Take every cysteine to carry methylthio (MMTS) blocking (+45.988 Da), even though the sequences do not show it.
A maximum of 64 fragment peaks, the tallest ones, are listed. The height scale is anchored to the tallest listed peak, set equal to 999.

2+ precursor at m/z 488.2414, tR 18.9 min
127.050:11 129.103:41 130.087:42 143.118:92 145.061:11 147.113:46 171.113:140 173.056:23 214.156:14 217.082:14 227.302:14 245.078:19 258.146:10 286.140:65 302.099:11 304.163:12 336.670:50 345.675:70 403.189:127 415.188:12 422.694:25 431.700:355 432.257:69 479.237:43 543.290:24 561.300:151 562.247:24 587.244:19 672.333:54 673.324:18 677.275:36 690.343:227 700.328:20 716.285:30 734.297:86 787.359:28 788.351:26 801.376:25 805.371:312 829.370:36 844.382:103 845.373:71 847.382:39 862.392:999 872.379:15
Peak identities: y1-H2O 129.103; y1-NH3 130.087; a2 143.118; internal-GD-CO 145.061; y1 147.113; b2 171.113; internal-GD 173.056; internal-DE-CO 217.082; internal-DE 245.078; a3 258.146; b3 286.140; internal-GDE 302.099; y5-H2O++ 336.670; y5++ 345.675; y6++ 403.189; y7-H2O++ 422.694; y7++ 431.700; y3 432.257; parent-H2O++ 479.237; y4-H2O 543.290; y4 561.300; y5-H2O 672.333; y5 690.343; b6 700.328; y6-H2O 787.359; y6-NH3 788.351; a7 801.376; y6 805.371; b7 829.370; y7-H2O 844.382; y7-NH3 845.373; y7 862.392
Proposed sequence: LGDEEREK (50%) or IGDEEREK (50%)

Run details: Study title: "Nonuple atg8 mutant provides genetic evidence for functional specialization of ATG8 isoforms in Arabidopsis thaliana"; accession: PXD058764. Species: Arabidopsis thaliana. Experimental condition: strain: Col-0; material: seedlings, 7-day-old; extract: streptavidin pull-down of biotinylated proteins, on-bead trypsin digest. The digesting enzyme was trypsin. Precursors were fragmented using HCD; instrument: Orbitrap Exploris 480.